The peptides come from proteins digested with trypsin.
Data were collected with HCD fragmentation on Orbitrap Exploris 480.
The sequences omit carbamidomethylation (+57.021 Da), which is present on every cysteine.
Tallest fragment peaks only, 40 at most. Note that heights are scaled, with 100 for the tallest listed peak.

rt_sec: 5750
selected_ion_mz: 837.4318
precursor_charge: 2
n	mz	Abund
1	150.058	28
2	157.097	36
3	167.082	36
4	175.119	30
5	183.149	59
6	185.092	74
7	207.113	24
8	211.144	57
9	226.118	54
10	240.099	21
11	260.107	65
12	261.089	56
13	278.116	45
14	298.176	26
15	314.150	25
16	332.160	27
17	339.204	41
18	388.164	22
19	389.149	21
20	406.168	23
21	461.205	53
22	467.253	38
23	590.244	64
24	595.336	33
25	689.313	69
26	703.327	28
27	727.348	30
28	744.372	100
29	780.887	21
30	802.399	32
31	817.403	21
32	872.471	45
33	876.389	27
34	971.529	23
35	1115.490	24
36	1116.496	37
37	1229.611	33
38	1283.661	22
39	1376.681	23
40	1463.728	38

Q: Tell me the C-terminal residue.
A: Methionine, written M.

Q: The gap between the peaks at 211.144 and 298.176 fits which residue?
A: The separation is 87.032, consistent with serine (S) at residue mass 87.032.

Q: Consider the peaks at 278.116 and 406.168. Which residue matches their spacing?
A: The peaks are 128.052 apart, matching glutamine (Q) with residue mass 128.059.

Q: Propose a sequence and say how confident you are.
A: IPSFEEVKPQLQQM
ID confidence: secure

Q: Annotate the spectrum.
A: 150.058 y1+; 157.097 internal-PS-CO; 167.082 internal-PS-H2O; 183.149 a2+; 185.092 internal-PS; 211.144 b2+; 226.118 internal-PQ; 260.107 y2-H2O+; 261.089 y2-NH3+; 278.116 y2+; 298.176 b3+; 314.150 internal-PSF-H2O; 332.160 internal-PSF; 339.204 internal-PQL; 388.164 y3-H2O+; 389.149 y3-NH3+; 406.168 y3+; 461.205 internal-PSFE; 590.244 internal-PSFEE; 689.313 internal-PSFEEV; 703.327 b6+; 727.348 y6-NH3+; 744.372 y6+; 780.887 y13++; 802.399 b7+; 872.471 y7+; 971.529 y8+; 1229.611 y10+; 1376.681 y11+; 1463.728 y12+

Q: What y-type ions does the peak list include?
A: y1, y2, y3, y6, y7, y8, y10, y11, y12 and y13.

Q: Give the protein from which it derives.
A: peptidylprolyl isomerase (Rmet_1868, Q1LM79), residues 225 to 238.

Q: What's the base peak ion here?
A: The peak at m/z 744.372 belongs to y6+, i.e. the last 6 residues (PQLQQM), charge 1+.